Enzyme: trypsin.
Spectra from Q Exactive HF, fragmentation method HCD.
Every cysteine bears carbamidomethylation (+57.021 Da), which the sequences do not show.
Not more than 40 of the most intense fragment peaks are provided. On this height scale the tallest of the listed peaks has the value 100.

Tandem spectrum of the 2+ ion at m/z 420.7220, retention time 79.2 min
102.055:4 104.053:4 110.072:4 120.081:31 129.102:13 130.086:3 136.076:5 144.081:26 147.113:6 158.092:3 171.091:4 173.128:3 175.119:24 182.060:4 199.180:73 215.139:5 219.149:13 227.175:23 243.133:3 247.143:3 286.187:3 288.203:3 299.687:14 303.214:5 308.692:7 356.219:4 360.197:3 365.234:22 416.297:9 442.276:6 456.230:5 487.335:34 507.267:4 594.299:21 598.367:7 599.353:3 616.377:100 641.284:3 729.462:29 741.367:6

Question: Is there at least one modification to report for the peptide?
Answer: No, none.

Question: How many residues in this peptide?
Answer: Length: 7 residues.

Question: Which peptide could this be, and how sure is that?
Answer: VFSFANR [99%]

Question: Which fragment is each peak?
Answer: [(120.081, "imm. F"), (175.119, "y1"), (594.299, "y5"), (219.149, "a2"), (741.367, "y6"), (507.267, "y4"), (360.197, "y3"), (158.092, "y1-NH3"), (247.143, "b2")]

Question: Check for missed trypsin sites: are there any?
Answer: No.